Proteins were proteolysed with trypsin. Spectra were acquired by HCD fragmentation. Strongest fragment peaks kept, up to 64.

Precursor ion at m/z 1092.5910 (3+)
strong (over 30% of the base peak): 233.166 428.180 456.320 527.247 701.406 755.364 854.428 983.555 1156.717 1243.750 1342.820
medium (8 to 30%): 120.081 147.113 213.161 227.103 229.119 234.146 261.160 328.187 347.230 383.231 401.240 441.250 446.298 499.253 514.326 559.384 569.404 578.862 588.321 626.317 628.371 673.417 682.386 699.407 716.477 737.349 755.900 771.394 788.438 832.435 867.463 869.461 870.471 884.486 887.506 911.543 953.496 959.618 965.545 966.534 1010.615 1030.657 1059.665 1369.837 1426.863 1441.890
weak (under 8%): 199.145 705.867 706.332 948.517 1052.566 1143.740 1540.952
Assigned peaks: 120.08 is Imm-F, 147.11 is y(1), 233.17 is a(2), 234.15 is y(2), 261.16 is b(2), 347.23 is y(3), 446.30 is y(4), 559.38 is y(5), 959.62 is y(9), 1030.66 is y(10), 1143.74 is y(11), 1369.84 is y(13), 1426.86 is y(14)
Proposed peptides:
* FIDNTDPAGIDHQIAQLGPELASTLVIVISK [fairly high, 90%]
Modifications: none
Formula: C147H239N37O47
Error: +1.9 ppm
Share of listed intensity explained: 15%
Bond coverage: 11 of 30
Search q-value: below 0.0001
Residues whose order the peaks leave open: F1-I2, D3-L17, P19-E20, S23-V26